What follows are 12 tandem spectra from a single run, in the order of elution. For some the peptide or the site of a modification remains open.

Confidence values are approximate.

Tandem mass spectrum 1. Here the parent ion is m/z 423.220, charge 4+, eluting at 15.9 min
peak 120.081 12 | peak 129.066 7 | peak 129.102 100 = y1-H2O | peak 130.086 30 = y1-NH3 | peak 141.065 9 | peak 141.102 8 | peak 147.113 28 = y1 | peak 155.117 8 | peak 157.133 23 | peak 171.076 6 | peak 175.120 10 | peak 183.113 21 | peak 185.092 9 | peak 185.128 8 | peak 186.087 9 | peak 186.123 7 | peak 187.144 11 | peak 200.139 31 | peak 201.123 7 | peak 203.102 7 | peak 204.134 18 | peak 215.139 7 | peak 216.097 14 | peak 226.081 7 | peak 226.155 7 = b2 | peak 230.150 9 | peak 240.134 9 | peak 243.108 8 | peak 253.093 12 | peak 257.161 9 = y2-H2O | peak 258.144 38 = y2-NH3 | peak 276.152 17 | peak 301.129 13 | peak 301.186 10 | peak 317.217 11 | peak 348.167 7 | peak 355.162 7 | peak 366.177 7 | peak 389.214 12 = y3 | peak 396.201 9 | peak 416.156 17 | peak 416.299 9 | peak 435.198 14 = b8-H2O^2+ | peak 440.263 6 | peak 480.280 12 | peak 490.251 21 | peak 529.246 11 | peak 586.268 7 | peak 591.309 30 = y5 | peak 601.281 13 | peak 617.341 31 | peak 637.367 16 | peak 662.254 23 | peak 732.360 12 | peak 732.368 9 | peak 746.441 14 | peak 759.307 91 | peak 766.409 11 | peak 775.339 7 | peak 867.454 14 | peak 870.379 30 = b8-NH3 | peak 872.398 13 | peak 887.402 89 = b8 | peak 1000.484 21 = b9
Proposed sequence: KPGMSRDDLVTTNQK
Reliability: highly likely, 90%
Modifications: none
Backbone bonds with an ion: 6 of 14
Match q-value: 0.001
Measured neutral mass: 1688.851 Da

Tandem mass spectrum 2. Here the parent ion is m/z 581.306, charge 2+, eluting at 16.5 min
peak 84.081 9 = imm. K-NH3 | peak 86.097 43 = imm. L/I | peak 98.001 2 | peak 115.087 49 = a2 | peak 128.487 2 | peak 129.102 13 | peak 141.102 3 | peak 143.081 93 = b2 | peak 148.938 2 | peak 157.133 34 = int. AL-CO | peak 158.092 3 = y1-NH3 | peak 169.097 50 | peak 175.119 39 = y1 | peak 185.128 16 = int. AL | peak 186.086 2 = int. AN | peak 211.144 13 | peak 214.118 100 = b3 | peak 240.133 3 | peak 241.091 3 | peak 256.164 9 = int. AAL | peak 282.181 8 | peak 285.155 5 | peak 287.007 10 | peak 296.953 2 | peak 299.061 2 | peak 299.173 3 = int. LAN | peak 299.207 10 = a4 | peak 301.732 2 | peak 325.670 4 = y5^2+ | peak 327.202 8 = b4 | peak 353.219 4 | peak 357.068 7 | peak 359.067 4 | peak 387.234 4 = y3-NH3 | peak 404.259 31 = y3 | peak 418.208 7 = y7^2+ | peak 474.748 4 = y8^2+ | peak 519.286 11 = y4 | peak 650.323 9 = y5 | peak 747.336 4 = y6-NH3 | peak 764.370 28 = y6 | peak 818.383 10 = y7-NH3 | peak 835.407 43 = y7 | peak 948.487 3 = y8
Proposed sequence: AAALANMDTKR
Reliability: almost certain, 99%
Modifications: none
Backbone bonds with an ion: 8 of 10
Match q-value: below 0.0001
Measured neutral mass: 1160.597 Da

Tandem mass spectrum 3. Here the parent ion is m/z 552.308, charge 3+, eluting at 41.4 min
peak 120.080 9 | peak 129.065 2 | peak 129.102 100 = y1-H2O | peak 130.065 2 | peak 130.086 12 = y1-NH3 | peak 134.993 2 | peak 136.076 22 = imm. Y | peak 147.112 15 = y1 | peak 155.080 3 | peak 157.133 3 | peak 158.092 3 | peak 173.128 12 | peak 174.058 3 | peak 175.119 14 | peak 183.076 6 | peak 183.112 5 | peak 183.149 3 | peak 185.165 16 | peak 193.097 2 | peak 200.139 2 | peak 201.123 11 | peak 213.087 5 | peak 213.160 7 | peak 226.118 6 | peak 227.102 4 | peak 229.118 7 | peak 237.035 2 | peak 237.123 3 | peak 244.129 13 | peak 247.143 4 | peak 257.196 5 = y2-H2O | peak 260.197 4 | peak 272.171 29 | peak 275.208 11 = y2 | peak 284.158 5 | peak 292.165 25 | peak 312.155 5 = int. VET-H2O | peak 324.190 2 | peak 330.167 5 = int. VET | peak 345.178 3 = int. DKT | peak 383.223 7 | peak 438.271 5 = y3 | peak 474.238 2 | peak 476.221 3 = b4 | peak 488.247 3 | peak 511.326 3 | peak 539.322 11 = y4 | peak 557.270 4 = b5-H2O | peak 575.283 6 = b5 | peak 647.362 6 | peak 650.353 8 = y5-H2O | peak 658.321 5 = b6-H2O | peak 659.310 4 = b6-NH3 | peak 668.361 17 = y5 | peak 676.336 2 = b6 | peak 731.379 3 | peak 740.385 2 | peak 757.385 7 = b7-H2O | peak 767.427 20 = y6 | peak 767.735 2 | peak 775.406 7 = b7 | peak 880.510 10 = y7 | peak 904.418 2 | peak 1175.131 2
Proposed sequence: MDKTVTVLVETYKK
Reliability: almost certain, 99%
Modifications: none
Backbone bonds with an ion: 10 of 13
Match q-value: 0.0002
Measured neutral mass: 1653.902 Da

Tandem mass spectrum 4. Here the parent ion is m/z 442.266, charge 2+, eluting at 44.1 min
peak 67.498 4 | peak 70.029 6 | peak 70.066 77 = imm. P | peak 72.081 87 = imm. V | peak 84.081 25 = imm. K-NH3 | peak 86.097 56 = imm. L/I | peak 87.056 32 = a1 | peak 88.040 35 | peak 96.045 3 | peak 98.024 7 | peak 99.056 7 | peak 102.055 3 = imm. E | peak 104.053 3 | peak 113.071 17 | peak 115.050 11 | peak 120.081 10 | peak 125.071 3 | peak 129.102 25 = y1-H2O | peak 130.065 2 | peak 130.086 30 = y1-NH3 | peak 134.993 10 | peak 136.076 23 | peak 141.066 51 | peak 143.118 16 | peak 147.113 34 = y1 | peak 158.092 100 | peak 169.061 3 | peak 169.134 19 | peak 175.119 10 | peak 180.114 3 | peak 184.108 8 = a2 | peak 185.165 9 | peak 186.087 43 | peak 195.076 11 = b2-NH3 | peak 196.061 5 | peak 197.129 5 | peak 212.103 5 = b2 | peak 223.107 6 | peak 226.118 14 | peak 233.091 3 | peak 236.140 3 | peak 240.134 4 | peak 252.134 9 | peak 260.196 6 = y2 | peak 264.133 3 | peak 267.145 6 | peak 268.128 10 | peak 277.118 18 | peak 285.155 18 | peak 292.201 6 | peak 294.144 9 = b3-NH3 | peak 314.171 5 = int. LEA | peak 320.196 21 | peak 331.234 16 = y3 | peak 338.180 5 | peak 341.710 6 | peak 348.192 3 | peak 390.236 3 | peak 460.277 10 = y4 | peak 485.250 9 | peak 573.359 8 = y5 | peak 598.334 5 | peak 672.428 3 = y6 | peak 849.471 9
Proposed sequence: NPVLEALK
Reliability: almost certain, 98%
Modifications: none
Backbone bonds with an ion: 6 of 7
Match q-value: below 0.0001
Measured neutral mass: 882.517 Da

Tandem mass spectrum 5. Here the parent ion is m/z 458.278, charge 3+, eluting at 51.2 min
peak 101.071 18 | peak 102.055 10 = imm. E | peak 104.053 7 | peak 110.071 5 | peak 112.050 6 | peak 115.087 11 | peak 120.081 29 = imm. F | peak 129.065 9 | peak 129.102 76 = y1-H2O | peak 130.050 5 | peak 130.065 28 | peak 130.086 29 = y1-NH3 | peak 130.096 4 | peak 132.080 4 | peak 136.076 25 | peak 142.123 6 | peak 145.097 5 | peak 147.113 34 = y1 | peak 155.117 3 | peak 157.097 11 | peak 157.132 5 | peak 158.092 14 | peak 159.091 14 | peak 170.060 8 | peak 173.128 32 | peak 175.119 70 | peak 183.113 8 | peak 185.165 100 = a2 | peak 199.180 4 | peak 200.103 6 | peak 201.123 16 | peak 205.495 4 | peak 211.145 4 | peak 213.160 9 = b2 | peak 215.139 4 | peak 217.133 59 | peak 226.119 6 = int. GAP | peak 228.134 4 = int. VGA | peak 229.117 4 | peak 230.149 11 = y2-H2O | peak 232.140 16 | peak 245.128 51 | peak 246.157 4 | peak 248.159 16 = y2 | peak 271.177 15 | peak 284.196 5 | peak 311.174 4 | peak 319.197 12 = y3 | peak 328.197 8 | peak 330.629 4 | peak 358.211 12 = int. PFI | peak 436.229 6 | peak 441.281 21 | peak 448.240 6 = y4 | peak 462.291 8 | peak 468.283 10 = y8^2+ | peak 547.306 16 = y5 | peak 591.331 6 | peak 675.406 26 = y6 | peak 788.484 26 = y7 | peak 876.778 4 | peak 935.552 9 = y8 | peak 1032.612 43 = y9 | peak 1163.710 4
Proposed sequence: LVGAPFIKVEATK
Reliability: more likely than not, 70%
Close rivals: IVGAPFIKVEATK (less likely, 30%)
Leucine and isoleucine cannot be told apart here.
Measured neutral mass: 1371.812 Da

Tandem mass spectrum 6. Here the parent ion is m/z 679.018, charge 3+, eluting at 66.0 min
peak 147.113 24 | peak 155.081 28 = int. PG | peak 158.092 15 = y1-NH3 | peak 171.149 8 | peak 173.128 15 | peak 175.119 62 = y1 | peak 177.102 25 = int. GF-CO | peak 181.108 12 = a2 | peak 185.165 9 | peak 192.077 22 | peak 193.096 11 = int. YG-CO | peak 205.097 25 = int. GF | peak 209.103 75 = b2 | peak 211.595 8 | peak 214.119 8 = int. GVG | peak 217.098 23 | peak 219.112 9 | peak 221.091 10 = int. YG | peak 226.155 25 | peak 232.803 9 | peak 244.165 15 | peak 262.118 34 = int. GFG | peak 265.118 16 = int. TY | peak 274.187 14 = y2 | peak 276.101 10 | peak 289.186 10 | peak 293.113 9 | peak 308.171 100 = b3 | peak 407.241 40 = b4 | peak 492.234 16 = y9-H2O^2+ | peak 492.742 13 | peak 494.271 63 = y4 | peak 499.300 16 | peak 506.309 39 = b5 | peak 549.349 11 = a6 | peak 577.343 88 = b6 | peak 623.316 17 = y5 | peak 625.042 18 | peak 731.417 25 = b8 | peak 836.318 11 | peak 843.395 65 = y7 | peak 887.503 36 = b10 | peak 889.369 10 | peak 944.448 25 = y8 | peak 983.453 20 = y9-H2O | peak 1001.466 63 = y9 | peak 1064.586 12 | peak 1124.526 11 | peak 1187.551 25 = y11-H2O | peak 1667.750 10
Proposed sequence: AHVVVAPGVGFGTYGEGYVR
Reliability: almost certain, 99%
Modifications: none
Backbone bonds with an ion: 14 of 19
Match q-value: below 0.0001
Measured neutral mass: 2034.032 Da

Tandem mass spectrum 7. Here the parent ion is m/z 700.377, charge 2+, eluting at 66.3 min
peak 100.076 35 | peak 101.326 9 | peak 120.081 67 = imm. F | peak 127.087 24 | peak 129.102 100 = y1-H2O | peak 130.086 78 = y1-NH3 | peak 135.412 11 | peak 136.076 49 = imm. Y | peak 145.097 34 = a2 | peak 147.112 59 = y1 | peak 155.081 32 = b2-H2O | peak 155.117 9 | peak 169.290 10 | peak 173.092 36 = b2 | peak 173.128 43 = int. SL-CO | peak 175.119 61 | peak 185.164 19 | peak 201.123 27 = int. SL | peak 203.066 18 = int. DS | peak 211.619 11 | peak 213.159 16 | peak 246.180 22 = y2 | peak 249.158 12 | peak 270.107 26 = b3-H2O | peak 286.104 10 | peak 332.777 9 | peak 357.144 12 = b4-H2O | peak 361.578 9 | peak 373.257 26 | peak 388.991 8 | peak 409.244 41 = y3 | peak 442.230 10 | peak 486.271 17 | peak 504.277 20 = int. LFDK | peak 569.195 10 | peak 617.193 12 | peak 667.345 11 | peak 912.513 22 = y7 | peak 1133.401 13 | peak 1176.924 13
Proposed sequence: ATDSLFDKLYVK
Reliability: highly likely, 90%
Modifications: none
Backbone bonds with an ion: 5 of 11
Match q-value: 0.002
Measured neutral mass: 1398.739 Da

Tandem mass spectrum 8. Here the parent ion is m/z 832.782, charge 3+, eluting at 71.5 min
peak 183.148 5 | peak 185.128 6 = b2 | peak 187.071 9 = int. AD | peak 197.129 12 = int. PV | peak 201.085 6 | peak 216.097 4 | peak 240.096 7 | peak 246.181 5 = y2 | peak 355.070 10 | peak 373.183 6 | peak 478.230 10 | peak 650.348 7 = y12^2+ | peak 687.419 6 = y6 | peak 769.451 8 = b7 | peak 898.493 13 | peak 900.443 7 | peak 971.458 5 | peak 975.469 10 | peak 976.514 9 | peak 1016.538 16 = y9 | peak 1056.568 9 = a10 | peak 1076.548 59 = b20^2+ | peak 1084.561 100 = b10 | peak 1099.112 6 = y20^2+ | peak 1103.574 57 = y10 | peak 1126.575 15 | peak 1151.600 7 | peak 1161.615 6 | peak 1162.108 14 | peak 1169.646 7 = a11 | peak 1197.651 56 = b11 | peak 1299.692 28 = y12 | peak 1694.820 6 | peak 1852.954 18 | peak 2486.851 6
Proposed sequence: IADSLLRGEELPVSAEEARDVVK
Reliability: highly likely, 90%
Modifications: none
Backbone bonds with an ion: 10 of 22
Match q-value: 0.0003
Measured neutral mass: 2495.324 Da

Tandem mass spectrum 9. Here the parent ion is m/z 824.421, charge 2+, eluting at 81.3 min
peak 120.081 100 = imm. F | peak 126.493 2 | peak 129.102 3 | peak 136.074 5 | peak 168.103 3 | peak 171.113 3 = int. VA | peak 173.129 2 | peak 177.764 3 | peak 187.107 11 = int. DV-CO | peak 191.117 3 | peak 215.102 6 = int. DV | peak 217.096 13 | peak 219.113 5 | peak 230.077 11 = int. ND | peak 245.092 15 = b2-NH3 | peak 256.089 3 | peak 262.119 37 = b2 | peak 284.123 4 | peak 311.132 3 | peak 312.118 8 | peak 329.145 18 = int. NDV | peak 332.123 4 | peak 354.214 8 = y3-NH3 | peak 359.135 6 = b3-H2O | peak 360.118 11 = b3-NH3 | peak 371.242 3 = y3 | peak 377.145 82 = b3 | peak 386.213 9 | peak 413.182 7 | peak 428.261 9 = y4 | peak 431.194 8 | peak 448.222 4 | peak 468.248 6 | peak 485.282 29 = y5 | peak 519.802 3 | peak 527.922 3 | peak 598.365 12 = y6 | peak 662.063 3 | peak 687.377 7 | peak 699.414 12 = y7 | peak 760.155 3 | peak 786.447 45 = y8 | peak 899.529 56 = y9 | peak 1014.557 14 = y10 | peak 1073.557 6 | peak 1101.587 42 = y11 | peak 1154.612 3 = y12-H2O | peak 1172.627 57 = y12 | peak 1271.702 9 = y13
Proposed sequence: FNDVASDISTLGGPRV
Reliability: almost certain, 99%
Modifications: none
Backbone bonds with an ion: 12 of 15
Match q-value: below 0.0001
Measured neutral mass: 1646.827 Da

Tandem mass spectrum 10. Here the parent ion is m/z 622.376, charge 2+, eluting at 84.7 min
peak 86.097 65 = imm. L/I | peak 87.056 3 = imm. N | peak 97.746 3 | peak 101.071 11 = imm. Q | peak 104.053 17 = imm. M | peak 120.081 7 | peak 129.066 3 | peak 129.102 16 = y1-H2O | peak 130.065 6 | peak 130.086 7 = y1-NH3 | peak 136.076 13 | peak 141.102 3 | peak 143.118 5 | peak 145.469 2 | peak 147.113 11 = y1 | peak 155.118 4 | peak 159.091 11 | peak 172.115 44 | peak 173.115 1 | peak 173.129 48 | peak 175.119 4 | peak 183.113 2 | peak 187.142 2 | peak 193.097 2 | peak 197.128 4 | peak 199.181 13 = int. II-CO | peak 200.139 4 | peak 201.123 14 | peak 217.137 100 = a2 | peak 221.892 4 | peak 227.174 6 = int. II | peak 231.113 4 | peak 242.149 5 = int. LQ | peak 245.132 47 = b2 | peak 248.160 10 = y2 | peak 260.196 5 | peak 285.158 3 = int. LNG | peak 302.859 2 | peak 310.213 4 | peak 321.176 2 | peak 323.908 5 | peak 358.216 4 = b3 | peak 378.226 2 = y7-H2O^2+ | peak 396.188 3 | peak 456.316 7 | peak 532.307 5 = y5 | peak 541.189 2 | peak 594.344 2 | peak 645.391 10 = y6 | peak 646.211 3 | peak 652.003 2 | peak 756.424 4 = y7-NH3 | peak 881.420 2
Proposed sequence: MIILQLNGITK
Reliability: almost certain, 99%
Modifications: none
Backbone bonds with an ion: 6 of 10
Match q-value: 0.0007
Measured neutral mass: 1242.737 Da

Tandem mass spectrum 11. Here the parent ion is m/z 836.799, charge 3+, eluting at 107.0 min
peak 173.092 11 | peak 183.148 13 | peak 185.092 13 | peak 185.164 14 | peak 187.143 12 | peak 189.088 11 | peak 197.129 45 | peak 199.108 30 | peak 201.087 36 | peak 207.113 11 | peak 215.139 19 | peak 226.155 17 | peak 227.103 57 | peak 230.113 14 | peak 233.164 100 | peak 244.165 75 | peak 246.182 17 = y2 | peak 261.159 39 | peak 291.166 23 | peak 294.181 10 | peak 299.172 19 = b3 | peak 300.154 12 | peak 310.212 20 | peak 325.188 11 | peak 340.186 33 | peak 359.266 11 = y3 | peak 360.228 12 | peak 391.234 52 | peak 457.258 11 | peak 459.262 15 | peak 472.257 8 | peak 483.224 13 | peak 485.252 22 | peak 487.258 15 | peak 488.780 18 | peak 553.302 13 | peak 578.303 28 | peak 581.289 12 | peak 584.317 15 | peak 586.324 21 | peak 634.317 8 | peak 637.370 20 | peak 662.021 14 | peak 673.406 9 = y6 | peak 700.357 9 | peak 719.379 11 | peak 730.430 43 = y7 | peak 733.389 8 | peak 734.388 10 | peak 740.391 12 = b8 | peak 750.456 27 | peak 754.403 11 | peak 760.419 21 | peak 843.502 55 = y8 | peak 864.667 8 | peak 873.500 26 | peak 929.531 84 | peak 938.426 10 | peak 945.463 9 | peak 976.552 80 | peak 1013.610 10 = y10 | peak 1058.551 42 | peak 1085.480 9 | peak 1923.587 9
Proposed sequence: VAQGAELAIATLGNDAGIIGGAWLVK
Reliability: highly likely, 90%
Modifications: none
Backbone bonds with an ion: 8 of 25
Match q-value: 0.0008
Measured neutral mass: 2507.375 Da
Probably mixed in: FLTGAYDTSFIDTTPELFVFPK (3+, m/z 837.09): y2 244.17, b2 261.16, y3 391.23, y5 637.37, y6 750.46, y8 976.55

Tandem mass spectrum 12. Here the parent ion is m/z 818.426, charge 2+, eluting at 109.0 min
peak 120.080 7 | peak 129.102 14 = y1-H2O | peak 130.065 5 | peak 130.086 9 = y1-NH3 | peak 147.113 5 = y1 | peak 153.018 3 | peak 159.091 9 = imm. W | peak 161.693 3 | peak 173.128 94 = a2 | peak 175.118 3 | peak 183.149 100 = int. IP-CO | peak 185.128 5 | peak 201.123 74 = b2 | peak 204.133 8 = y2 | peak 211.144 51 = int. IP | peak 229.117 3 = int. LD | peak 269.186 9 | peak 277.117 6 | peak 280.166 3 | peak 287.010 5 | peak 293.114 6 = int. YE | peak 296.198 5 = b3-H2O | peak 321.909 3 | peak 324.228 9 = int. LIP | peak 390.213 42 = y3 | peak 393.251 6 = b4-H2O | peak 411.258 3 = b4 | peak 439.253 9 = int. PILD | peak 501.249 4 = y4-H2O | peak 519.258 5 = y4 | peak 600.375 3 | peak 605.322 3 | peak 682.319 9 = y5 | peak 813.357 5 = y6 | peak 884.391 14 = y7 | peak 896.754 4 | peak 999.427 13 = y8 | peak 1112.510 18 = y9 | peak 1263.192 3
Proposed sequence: SLIPILDAMYEWGK
Reliability: almost certain, 99%
Modifications: none
Backbone bonds with an ion: 11 of 13
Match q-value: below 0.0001
Measured neutral mass: 1634.837 Da

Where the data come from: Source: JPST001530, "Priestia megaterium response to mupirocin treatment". Species of origin: Priestia megaterium NBRC 15308 = ATCC 14581. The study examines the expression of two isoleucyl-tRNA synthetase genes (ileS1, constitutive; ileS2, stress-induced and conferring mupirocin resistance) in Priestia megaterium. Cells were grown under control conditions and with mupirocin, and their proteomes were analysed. Experimental condition: strain: NBRC 15308 (ATCC 14581). Digested with trypsin. The data come from Q Exactive.